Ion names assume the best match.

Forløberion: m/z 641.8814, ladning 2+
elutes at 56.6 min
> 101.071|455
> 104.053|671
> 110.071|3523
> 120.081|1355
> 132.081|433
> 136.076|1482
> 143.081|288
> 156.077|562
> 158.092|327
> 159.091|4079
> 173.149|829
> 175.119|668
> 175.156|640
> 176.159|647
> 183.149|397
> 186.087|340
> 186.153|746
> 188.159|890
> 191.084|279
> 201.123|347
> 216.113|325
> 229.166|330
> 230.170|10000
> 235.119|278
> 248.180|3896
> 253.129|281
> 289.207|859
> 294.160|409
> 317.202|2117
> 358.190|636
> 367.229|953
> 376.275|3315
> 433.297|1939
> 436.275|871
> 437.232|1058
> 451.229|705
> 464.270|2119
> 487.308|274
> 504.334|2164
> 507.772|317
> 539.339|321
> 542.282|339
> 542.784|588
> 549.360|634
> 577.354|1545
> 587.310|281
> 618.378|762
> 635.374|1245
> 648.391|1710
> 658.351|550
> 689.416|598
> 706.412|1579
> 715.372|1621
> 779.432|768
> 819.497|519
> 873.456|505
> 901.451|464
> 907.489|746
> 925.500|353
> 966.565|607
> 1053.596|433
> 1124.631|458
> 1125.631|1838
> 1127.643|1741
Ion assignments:
- 230.170: intact tag
- 376.275: y1
- 504.334: y2
- 464.270: b2
- 317.202: b1
- 648.391: b4
- 706.412: y4
- 577.354: b3
- 120.081: Imm-F
- 635.374: y3
- 436.275: a2
- 289.207: a1
- 779.432: b5
- 907.489: b6
- 104.053: Imm-M
- 549.360: a3
- 966.565: y6
- 819.497: y5
- 101.071: Imm-Q
- 487.308: y2-NH3
Top hit: [+229.1629]-SFLAMQK[+229.1629] - 0.99
PTMs: a TMT 6/10/11-plex tag on the N-terminus and a TMT 6/10/11-plex tag on K7
Theoretical neutral mass: 1281.7521 Da
Explained intensity: 47%
Cleavages seen: 6 of 6
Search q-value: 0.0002
Organism: Oreochromis niloticus

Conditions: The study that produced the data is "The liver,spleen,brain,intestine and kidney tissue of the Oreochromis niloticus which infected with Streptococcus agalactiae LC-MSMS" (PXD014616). The sample derives from Oreochromis niloticus niloticus. Experimental condition: fraction: 10. Protease used: trypsin. Spectra from Q Exactive, fragmentation method HCD.